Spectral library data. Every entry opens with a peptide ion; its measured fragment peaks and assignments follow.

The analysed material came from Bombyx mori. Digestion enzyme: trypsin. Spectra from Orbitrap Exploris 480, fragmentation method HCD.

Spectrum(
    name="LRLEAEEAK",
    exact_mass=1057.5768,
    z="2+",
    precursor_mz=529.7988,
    masses=[120.081, 129.067, 129.103, 130.087, 133.044, 135.040, 136.077, 144.067, 147.114, 157.135, 158.094, 171.078, 171.114, 175.120, 185.130, 186.089, 189.089, 189.125, 197.130, 199.182, 200.141, 201.125, 204.136, 211.146, 215.141, 218.151, 220.076, 221.130, 225.126, 227.177, 228.173, 239.140, 243.136, 244.168, 246.183, 249.125, 253.095, 253.168, 255.147, 257.151, 258.148, 264.111, 267.136, 270.183, 285.146, 288.194, 292.106, 305.184, 322.188, 329.185, 335.178, 342.203, 347.196, 349.128, 359.206, 359.268, 363.201, 366.204, 383.274, 384.217, 385.212, 387.210, 392.692, 413.283, 428.213, 465.247, 485.272, 494.301, 497.200, 504.296, 511.288, 512.302, 520.793, 521.285, 532.292, 533.285, 547.277, 560.284, 561.298, 574.273, 578.294, 583.363, 620.304, 684.410, 709.373, 712.405, 733.388, 765.394, 766.401, 789.404, 802.402, 804.434, 813.452, 841.447, 884.490, 895.455, 912.486, 919.454, 929.504, 930.497],
    heights=[5, 2, 51, 32, 5, 2, 9, 4, 61, 3, 2, 4, 8, 10, 2, 2, 3, 20, 3, 9, 5, 2, 5, 2, 9, 28, 3, 8, 3, 3, 5, 26, 17, 3, 40, 7, 2, 6, 7, 32, 2, 2, 41, 12, 43, 21, 4, 3, 3, 4, 2, 2, 3, 4, 3, 5, 2, 3, 2, 4, 6, 3, 9, 3, 3, 3, 2, 49, 2, 2, 2, 100, 2, 2, 6, 2, 3, 2, 4, 2, 3, 6, 6, 5, 2, 24, 3, 2, 4, 4, 5, 4, 18, 46, 12, 2, 15, 3, 3, 5],
    ann=["", "", "y1-H2O", "y1-NH3", "", "", "", "", "y1", "", "", "", "", "", "", "", "", "", "", "", "y2-H2O", "y2-NH3", "", "", "", "y2", "", "", "", "", "", "", "", "", "", "", "", "b2-NH3", "", "", "", "", "", "", "", "", "", "", "", "y3-H2O", "", "", "y3", "", "", "", "", "", "", "", "", "", "", "", "", "", "", "", "", "", "", "", "p-H2O²⁺", "p-NH3²⁺", "", "", "y5", "", "", "", "", "b5", "", "a6", "", "b6", "", "", "", "y7", "", "", "a7", "b7", "a8", "b8-NH3", "b8", "", "", ""]
)
Posterior probability: 99%